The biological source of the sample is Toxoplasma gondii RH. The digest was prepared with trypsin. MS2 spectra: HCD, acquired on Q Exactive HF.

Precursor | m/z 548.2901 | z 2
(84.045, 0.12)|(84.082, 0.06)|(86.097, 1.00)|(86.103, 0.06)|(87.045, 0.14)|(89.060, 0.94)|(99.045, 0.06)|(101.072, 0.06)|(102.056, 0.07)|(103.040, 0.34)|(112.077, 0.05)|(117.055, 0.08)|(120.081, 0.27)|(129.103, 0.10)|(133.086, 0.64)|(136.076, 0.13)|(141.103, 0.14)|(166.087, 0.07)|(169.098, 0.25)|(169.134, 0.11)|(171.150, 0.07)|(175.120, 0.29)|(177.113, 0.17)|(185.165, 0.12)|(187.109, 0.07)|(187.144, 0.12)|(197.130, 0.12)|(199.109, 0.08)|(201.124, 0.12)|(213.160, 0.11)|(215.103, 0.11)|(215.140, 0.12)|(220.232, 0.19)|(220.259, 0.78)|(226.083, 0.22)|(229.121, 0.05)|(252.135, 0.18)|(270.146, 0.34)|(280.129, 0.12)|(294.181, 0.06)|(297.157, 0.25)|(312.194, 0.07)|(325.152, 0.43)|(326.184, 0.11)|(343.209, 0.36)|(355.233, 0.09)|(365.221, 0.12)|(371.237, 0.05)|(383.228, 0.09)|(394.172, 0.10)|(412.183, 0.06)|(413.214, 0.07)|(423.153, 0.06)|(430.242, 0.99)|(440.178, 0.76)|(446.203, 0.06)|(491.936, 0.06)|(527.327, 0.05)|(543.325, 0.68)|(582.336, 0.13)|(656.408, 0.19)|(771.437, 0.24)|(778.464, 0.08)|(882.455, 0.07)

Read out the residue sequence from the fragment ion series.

Since the precursor at m/z 548.2901 has charge 2+, its neutral mass is 1094.566 Da.

y series, reading in from the C-terminus, initial value water plus a proton (19.018):
y1 175.120: +156.102 = R
y3 343.209: +168.089 = a gap consistent with A + P
y4 430.242: +87.033 = S
y5 543.325: +113.083 = L/I
y6 656.408: +113.083 = L/I
y7 771.437: +115.029 = D
Subtract the last y ion from the whole peptide (MH+): 324.14 = an unresolved gap

We read the b series from the N-terminus, starting from a proton (1.007):
b 226.083: +225.076 = an unresolved gap
b 325.152: +99.069 = V
b 440.178: +115.026 = D

That gives <gap 225.076>VDLLS<gap 168.089>R; these steps do not settle the rest. Leu and Ile weigh the same, so both are written L.

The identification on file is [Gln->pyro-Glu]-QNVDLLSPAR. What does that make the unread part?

225.076 Da is [Gln->pyro-Glu]-QN, whose residues add up to 225.075.
168.089 Da is PA, whose residues add up to 168.090.
Total: 1094.572 Da calculated, 1094.566 Da from the precursor.

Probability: 90%
Identified fragments: {"175.120": "y1 +R", "343.209": "y3 +PA", "430.242": "y4 +S", "543.325": "y5 +L", "656.408": "y6 +L", "771.437": "y7 +D", "226.083": "b2 +[Gln->pyro-Glu]-QN", "325.152": "b3 +V", "440.178": "b4 +D", "326.184": "y3-NH3", "413.214": "y4-NH3", "423.153": "b4-NH3", "84.045": "a1", "297.157": "a3", "412.183": "a4", "141.103": "int(PA-CO)", "169.098": "int(PA)", "187.109": "int(VD-CO)", "201.124": "int(LS)", "215.103": "int(VD)", "229.121": "int(DL)", "86.097": "imm L/I", "101.072": "imm Q"}